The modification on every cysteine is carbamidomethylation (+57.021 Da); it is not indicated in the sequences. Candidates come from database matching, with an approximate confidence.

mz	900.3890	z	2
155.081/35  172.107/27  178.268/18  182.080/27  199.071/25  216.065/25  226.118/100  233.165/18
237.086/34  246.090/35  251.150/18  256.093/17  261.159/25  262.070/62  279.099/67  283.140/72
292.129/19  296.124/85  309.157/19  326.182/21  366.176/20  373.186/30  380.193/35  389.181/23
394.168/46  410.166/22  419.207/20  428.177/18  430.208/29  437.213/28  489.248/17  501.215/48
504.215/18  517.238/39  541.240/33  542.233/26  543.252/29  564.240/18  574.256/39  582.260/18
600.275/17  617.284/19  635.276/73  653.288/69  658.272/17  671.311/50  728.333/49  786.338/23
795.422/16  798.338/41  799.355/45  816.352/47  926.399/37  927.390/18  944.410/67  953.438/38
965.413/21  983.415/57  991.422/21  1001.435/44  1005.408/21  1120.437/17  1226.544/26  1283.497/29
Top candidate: DTGPGPGAYQGPQFMNY
Assignment confidence: 0.99
Close rivals: -
Mods: none; Molecular formula: C80H110N20O26S; Mass error: +0.8 ppm; Cleavages seen: 8 of 16; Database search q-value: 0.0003; Source protein: Outer dense fiber protein 3 (g.15499, A0A1B6GHM7); Observed mass: 1798.763 Da; Residues the ladder does not order: D1-G5, P6-A8, P12-Q13, F14-M15
Identified fragments: 182.08 is y1+, 199.07 is b2-H2O+, 226.12 is PGA internal, 256.09 is b3-H2O+, 279.10 is y2-NH3+, 283.14 is QGP internal, 292.13 is GAY internal, 296.12 is y2+, 309.16 is GPGP internal, 373.19 is PQF internal, 380.19 is PGPGA internal, 389.18 is PGAY internal, 410.17 is b5-H2O+, 428.18 is b5+, 430.21 is GPQF internal, 517.24 is PGAYQ internal, 543.25 is PGPGAY internal, 564.24 is b7-H2O+, 635.28 is b8-H2O+, 653.29 is b8+, 798.34 is b9-H2O+, 816.35 is b9+, 926.40 is b10-H2O+, 927.39 is b10-NH3+, 944.41 is b10+, 983.42 is b11-H2O+, 1001.44 is b11+, 1226.54 is b13+

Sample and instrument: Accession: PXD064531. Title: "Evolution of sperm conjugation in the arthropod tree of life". The sample: organism: Cuerna striata; material: spermatostyles (pooled from several males); extract: SDS-PAGE gel slice, in-gel tryptic digest; fraction: gel slice 4. Enzyme: trypsin. The data come from Orbitrap Fusion Lumos.